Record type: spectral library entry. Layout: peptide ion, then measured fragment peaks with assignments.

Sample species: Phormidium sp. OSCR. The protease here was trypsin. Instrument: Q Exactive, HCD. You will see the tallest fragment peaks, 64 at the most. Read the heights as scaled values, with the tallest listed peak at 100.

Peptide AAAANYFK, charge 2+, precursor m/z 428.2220
60.045 1
63.824 1
70.066 6
72.081 7
74.061 2
84.081 5 imm(K-NH3)
86.097 10
87.056 5 imm(N)
87.143 1
94.119 1
96.905 5
110.071 2
115.087 100 a2
120.081 5 imm(F)
121.636 1
129.102 6 y1-H2O
130.086 2 y1-NH3
136.076 3 imm(Y)
141.102 1
143.070 1
143.081 57 b2
147.113 9 y1
147.123 1
153.065 1
169.097 7
173.735 1
175.119 1
186.087 2 internal AN
186.123 2 a3
214.119 7 b3
250.119 2 internal NY-CO
257.124 7 internal AAN
278.114 2 internal NY
294.181 15 y2
341.015 2
349.149 5 internal ANY
392.191 5
420.187 5 internal AANY
457.245 5 y3
538.345 1
571.285 2 y4
618.863 1
642.322 4 y5
710.042 1
713.356 2 y6
746.666 1
767.223 1
850.877 1
Reliability: 99%

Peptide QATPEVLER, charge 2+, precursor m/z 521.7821
73.048 8
74.061 21 imm(T)
83.061 5
84.045 21 imm(E-H2O)
84.081 15
86.097 100 imm(L/I)
96.905 9
101.071 14 a1
102.055 7 imm(E)
110.072 12
120.081 18
129.066 6
129.102 22
136.076 38
143.118 5
147.112 7
149.045 20
150.044 5
151.042 6
154.097 15
155.082 11
157.133 8
158.092 7 y1-NH3
167.055 7
172.109 11 a2
175.119 46 y1
182.092 24 b2-H2O
183.076 5 b2-NH3
183.113 6
196.144 17
197.128 13
200.103 11 b2
201.123 7
207.112 18
212.103 7
214.155 15
224.139 12
227.102 14
262.118 6
274.187 6
281.050 13
283.049 16
283.141 14 b3-H2O
284.123 9 b3-NH3
299.061 23
301.059 31
301.151 7 b3
304.161 5 y2
346.973 7
371.707 21 y6++
417.033 11
417.243 14 y3
429.250 7
503.768 7
512.775 20 p-H2O++
516.302 21
631.312 5
645.357 10 y5
664.831 8
688.337 22
742.411 46 y6
760.440 6
801.419 16
843.453 11 y7
Reliability: 99%